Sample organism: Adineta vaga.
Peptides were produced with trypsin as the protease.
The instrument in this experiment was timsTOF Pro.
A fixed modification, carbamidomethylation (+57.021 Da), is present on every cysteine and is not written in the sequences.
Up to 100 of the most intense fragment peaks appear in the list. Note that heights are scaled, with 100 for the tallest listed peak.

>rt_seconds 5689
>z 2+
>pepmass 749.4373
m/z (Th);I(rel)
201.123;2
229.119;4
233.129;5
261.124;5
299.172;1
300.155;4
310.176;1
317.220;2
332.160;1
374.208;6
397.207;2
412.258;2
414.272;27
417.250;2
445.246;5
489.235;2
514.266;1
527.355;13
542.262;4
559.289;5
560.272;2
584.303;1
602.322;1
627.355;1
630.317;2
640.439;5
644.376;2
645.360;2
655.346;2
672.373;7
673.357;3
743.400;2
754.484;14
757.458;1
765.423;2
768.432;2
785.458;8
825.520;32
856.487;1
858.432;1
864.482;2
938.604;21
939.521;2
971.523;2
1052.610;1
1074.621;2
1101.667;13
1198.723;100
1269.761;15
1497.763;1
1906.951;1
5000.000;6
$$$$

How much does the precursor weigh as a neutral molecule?
First m/z − 1.00728, then × 2: 1496.860 Da.

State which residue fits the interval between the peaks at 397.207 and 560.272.
The match is tyrosine (Y): gap 163.065, residue mass 163.063.

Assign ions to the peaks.
ion	m/z
y3 +GLK	317.220
y4 +P	414.272
y5 +L	527.355
y6 +I	640.439
y7 +N	754.484
y8 +A	825.520
y9 +L	938.604
y10 +Y	1101.667
y11 +P	1198.723
y12 +A	1269.761
b2 +DL	229.119
b3 +A	300.155
b4 +P	397.207
b5 +Y	560.272
b6 +L	673.357
b8 +AN	858.432
b9 +I	971.523
b5-H2O	542.262
b6-H2O	655.346
a2	201.123
a6	645.360
internal PY-CO	233.129
internal PY	261.124
internal LAN	299.172
internal APY	332.160
internal PYL	374.208
internal LANI	412.258
internal LAPY	445.246
internal PYLAN	559.289
internal PYLANI	672.373

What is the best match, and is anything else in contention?
DLAPYLANILPGLK
Assignment confidence: secure, 99%

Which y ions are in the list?
y3, y4, y5, y6, y7, y8, y9, y10, y11 and y12.

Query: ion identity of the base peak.
The peak at m/z 1198.723 comes from y11, that is, the last 11 residues (PYLANILPGLK), charge 1+.

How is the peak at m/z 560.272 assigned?
m/z 560.272 represents b5, namely the first 5 residues (DLAPY), charge 1+.

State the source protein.
TOG domain-containing protein (EDS130_LOCUS5342, A0A813TDH6, Adineta ricciae), residues 1632 to 1645; number of other genes with the same peptide: 11.